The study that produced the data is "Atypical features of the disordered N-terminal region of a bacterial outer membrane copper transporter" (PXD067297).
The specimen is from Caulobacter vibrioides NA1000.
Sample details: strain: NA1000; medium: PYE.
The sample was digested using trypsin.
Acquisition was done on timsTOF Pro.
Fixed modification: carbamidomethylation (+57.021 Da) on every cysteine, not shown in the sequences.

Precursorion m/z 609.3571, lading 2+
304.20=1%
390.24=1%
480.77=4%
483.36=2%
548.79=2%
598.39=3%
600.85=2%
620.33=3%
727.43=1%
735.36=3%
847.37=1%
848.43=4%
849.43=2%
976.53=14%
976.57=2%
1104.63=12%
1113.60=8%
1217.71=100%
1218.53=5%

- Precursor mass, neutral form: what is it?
  Mass (neutral) 1216.700 Da, computed as (m/z − 1.00728) × 2.

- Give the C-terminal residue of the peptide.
  Lysine (K)

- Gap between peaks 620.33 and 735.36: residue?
  Here the gap is 115.03, a match for aspartate (D) with its residue mass of 115.03.

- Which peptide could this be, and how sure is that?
  LKKLDETSVGK
Confidence: very strong, 99%

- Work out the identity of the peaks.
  {"y4": 390.24, "b4": 483.36, "b5": 598.39, "precursor-NH3++": 600.85, "y6": 620.33, "b6": 727.43, "y7": 735.36, "y8": 848.43, "y9": 976.53, "y10": 1104.63, "precursor": 1217.71}

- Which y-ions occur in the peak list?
  y4, y6, y7, y8, y9 and y10.

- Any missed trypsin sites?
  2, namely after K2 and K3.